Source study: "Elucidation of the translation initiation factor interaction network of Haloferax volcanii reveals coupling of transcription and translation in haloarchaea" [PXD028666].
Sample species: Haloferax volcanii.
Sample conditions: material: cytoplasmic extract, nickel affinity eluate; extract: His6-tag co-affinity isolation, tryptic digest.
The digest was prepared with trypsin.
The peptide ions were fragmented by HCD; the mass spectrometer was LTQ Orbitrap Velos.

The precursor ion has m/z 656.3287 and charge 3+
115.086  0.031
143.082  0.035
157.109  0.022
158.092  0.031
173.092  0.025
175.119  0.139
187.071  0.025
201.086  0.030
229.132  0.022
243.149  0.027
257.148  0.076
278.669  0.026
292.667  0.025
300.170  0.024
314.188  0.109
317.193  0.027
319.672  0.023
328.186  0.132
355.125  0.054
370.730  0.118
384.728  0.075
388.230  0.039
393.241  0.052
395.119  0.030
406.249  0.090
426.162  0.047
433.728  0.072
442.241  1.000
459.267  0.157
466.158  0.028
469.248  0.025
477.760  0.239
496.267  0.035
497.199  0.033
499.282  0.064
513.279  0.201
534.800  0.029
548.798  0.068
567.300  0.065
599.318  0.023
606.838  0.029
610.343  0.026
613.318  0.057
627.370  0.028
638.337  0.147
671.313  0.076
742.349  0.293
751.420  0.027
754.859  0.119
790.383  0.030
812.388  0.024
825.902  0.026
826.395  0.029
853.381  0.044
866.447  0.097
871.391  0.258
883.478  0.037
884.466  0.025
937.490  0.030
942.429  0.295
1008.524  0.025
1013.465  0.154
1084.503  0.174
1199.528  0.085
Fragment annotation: int. AA-CO = 115.09 | int. AA = 143.08 | b2^2 = 157.11 | y1-NH3 = 158.09 | int. AE-CO = 173.09 | y1 = 175.12 | int. DA = 187.07 | int. AE = 201.09 | y2-NH3 = 229.13 | b4^2 = 257.15 | b5^2 = 292.67 | y3-NH3 = 300.17 | y3 = 317.19 | b6-NH3^2 = 319.67 | b6^2 = 328.19 | int. AD[Dehydrated]DA = 355.13 | b7^2 = 384.73 | y4 = 388.23 | b8-NH3^2 = 433.73 | b8^2 = 442.24 | y5 = 459.27 | b9-NH3^2 = 469.25 | b9^2 = 477.76 | b4-NH3 = 496.27 | b10^2 = 513.28 | b11^2 = 548.80 | b5-NH3 = 567.30 | b12^2 = 613.32 | b6-NH3 = 638.34 | y7 = 671.31 | y8 = 742.35 | b7-NH3 = 751.42 | b15^2 = 754.86 | b16^2 = 790.38 | b17^2 = 825.90 | y9-H2O = 853.38 | b8-NH3 = 866.45 | y9 = 871.39 | b8 = 883.48 | b9-NH3 = 937.49 | y10 = 942.43 | b10-NH3 = 1008.52 | y11 = 1013.47 | y12 = 1084.50 | y13 = 1199.53
First choice: RRAEAAIDAAAEAD[Dehydrated]DAAAAR 45%; else RRAEAAIDAAAEADD[Dehydrated]AAAAR 45%
The site of the modification is ambiguous.